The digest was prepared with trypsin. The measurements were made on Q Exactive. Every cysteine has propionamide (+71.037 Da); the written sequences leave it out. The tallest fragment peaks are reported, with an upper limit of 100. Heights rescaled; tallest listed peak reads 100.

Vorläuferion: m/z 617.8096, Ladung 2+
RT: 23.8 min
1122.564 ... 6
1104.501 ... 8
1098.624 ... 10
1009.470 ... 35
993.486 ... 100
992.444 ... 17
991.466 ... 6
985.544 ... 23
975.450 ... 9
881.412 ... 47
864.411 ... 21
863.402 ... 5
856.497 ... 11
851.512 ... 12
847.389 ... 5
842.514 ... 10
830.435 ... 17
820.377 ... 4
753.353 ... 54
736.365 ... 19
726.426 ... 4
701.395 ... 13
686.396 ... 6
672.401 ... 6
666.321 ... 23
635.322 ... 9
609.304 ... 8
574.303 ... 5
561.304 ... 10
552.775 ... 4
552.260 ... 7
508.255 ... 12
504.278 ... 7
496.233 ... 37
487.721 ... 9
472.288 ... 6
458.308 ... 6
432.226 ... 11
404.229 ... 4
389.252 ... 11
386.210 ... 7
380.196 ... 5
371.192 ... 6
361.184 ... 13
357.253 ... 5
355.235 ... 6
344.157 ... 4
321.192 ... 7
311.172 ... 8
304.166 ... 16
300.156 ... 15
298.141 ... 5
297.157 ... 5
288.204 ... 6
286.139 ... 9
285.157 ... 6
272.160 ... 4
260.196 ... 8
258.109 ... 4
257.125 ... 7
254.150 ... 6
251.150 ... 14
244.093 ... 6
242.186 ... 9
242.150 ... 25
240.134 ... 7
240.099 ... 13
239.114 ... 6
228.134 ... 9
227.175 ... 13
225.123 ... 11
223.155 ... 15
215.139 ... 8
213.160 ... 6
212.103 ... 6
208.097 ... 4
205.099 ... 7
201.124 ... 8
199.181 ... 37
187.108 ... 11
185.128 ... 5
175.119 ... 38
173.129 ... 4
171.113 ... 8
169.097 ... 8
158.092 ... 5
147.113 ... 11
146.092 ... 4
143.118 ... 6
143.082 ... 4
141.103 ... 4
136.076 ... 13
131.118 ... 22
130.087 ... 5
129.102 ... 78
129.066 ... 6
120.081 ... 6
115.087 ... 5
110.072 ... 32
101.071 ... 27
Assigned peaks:
  175.119 y1
  288.204 y2
  389.252 y3
  504.278 y4
  635.322 y5
  736.365 y6
  242.150 b2
  371.192 b3
  158.092 y1-NH3
  847.389 y7-NH3
  975.450 y8-H2O
  1104.501 y9-NH3
  552.260 y9-H2O 2+
  225.123 b2-NH3
  609.304 precursor-NH3 2+
  101.071 Q immonium
Proposed sequence: LQEQTMDTLR (confident)
Mods: none | Elemental formula: C50H87N15O19S | Calculated monoisotopic mass: 1233.6023 Da | Matched intensity: 16% | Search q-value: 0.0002 | Neutral mass: 1233.605 Da
Apparently also in the isolation window: LLQQSGTFGER, charge 2, m/z 618.32; its peaks: b2 227.175, b3 355.235, y3 361.184, y4 508.255, y6 666.321, y7 753.353, y8 881.412, y9 1009.470